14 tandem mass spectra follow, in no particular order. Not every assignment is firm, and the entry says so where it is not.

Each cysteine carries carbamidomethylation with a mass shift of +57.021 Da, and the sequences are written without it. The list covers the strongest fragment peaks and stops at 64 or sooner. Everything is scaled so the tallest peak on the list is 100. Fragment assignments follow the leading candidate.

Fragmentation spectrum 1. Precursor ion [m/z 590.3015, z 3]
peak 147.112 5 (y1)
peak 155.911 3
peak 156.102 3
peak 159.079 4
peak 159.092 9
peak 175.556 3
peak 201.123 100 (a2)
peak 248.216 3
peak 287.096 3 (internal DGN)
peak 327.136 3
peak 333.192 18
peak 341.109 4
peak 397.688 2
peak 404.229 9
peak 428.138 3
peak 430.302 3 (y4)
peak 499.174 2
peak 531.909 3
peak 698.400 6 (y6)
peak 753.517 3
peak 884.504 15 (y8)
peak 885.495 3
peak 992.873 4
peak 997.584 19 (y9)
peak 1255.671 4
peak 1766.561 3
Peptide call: DIDGNDAALSVMHLGIK
Match probability: 0.90
Competing matches: n/a

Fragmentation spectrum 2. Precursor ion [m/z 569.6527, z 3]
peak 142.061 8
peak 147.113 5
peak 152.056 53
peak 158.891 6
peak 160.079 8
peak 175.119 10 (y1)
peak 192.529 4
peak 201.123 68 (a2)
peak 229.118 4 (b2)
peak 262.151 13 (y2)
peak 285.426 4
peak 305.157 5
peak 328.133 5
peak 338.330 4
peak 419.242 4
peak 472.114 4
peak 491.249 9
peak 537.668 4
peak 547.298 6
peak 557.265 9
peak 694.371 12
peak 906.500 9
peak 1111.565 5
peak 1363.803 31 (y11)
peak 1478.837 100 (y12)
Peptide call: DIDSKYRLILVESR
Match probability: 0.90
Competing matches: n/a

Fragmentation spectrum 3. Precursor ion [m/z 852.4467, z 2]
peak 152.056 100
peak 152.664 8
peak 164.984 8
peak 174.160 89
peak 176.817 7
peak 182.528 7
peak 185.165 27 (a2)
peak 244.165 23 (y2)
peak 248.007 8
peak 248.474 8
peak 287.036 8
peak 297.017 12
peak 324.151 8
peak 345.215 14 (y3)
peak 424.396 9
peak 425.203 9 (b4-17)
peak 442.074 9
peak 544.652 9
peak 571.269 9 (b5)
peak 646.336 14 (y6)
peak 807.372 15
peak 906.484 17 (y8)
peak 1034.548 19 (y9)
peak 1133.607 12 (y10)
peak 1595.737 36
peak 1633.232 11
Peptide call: VIDNEVQFISDVTPK
Match probability: 0.90
Competing matches: n/a

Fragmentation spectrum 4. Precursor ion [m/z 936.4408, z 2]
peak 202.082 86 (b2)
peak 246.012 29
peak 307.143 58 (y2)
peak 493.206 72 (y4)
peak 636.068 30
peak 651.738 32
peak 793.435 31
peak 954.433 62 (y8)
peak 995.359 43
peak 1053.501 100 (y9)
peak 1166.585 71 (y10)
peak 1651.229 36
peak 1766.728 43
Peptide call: NSNFGWLVFNTVADCK
Match probability: 0.90
Competing matches: n/a

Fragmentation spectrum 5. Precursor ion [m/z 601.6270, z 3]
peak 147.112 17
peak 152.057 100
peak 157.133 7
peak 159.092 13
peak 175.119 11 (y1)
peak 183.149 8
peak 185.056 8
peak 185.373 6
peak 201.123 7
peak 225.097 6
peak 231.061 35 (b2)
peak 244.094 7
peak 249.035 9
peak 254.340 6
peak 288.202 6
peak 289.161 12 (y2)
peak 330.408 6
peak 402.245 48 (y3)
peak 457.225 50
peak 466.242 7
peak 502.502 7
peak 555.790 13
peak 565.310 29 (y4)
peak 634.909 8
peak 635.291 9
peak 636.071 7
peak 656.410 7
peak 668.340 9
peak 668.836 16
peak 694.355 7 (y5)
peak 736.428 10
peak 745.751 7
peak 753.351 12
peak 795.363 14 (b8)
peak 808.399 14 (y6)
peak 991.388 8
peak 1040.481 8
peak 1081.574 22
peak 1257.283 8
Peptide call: DDVLSHGAVTNEYLNR
Match probability: 0.99
Competing matches: n/a

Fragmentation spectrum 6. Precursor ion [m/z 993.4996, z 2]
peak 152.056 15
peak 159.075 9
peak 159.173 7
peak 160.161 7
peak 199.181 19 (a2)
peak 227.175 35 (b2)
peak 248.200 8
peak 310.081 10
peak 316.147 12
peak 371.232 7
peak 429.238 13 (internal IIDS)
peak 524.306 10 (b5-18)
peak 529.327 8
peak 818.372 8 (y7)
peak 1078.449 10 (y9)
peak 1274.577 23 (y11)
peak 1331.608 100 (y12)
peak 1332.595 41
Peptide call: LIIDSLGPVEMTDCPTPK
Match probability: 0.90
Competing matches: n/a

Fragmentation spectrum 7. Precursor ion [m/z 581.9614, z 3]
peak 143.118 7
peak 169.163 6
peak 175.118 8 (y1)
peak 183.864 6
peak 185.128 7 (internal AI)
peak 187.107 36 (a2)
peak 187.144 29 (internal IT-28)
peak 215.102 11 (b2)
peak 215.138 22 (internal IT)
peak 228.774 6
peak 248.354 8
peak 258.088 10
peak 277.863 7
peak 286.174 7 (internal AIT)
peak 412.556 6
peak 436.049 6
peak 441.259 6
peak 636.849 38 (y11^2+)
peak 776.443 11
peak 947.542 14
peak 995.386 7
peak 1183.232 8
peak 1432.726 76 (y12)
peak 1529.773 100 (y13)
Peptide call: DVPCVELDRAEAITR
Match probability: 0.90
Competing matches: n/a

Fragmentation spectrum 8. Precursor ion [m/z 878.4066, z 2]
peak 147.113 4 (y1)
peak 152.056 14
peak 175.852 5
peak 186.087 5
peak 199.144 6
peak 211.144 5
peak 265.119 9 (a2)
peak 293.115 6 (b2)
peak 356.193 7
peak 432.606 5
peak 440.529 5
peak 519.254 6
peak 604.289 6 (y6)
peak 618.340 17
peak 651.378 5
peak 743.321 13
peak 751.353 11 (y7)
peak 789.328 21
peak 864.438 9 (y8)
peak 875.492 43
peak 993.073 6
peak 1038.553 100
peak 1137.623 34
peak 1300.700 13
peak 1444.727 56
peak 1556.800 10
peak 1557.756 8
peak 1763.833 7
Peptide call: YEANADEVLFGDADVK
Match probability: 0.90
Competing matches: n/a

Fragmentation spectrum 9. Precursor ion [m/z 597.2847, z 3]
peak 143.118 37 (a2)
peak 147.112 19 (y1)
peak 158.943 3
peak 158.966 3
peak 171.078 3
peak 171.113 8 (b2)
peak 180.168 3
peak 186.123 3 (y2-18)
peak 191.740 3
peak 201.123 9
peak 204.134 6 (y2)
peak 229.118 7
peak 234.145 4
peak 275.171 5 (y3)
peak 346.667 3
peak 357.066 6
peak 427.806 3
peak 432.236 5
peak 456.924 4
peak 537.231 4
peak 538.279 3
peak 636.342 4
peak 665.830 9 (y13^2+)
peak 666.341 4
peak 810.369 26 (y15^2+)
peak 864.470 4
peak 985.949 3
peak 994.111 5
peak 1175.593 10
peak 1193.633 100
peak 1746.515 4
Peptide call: GICEGEEDAERGLVAGK
Match probability: 0.90
Competing matches: n/a

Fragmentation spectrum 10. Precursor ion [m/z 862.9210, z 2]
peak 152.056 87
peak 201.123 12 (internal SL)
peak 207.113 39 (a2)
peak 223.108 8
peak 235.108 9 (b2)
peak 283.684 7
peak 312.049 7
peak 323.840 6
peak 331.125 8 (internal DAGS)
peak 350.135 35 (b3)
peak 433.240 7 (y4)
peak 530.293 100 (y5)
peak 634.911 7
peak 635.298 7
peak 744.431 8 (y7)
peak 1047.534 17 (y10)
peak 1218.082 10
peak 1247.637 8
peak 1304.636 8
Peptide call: SFDAGSLDTSTLPTGQK
Match probability: 0.90
Competing matches: n/a

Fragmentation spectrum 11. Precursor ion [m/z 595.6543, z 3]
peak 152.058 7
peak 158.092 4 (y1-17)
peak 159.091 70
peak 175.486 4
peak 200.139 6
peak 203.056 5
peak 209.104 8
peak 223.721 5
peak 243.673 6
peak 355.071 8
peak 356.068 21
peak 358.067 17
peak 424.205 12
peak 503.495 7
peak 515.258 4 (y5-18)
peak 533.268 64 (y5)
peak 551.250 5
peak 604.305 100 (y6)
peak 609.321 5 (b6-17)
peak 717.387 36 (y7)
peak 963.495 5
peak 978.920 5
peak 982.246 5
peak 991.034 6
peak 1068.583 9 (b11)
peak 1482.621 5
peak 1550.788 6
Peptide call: IGVENLQGSGLIAGETAR
Match probability: 0.60
Competing matches: another sequence or form, probability 0.40

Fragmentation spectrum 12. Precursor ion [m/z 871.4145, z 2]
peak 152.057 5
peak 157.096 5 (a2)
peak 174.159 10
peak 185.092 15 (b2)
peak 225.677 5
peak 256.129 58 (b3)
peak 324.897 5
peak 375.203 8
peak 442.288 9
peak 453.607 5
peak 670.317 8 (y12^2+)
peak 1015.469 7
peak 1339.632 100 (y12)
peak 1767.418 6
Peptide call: SPAFPEVTCTAFSTAR
Match probability: 0.60
Competing matches: another sequence or form, probability 0.40

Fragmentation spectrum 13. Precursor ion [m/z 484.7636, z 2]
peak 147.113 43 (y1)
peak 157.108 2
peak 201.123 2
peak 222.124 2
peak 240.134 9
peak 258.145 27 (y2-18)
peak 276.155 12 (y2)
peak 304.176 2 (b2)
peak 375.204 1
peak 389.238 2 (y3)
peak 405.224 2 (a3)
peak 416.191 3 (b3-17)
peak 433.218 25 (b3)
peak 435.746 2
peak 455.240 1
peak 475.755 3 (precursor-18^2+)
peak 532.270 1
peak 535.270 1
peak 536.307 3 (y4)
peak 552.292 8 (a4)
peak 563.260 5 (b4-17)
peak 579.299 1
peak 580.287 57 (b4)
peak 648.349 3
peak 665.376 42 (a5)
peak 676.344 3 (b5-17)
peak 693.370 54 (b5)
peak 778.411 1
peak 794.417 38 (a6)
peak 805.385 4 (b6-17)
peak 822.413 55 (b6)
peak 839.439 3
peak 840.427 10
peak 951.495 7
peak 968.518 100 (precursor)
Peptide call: RFEFLEK
Match probability: 0.99
Competing matches: n/a

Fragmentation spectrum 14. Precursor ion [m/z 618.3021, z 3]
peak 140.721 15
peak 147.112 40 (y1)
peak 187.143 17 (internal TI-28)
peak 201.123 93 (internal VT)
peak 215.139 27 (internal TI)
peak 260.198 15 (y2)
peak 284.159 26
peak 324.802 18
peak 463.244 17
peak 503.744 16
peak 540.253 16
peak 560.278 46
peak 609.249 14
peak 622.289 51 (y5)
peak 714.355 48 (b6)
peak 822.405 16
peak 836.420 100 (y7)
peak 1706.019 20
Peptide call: ARTQEQM[Oxidation]GVTISDCIK
Match probability: 0.90
Competing matches: n/a

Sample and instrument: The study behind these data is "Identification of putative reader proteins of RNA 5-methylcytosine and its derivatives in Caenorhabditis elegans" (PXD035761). Species sampled: Caenorhabditis elegans. The protease used was trypsin. Instrument = Q Exactive. Fragments with a clear isotope pattern were recalculated as singly charged ions.